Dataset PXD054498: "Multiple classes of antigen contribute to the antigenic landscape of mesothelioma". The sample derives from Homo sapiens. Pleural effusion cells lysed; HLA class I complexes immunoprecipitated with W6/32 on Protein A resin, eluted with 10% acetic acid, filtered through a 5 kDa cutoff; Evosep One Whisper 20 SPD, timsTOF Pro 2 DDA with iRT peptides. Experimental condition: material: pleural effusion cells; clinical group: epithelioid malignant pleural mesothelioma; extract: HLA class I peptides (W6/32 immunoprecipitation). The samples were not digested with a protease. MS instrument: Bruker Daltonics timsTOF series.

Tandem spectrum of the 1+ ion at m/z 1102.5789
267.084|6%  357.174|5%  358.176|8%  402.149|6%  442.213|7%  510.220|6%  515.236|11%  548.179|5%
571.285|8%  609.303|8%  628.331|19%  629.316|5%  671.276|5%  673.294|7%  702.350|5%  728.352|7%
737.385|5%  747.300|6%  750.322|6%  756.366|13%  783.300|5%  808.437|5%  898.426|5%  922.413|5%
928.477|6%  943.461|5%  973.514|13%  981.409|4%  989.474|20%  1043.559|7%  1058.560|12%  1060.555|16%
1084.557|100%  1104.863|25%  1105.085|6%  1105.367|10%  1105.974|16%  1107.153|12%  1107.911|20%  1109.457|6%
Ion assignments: 973.514 is y10, 402.149 is b5, 515.236 is b6 +L, 628.331 is b7 +I, 756.366 is b8 +Q, 928.477 is b10 +TA, 571.285 is y5-NH3, 1084.557 is prec-H2O
Candidate: ESAGGLIQTAR - strong; ESAARLQLSQ - very weak
The fragments do not clearly separate these candidates.
Modifications: none; Chemical formula: C45H79N15O17; Calculated monoisotopic mass: 1101.5778 Da; Bond coverage: 6 of 10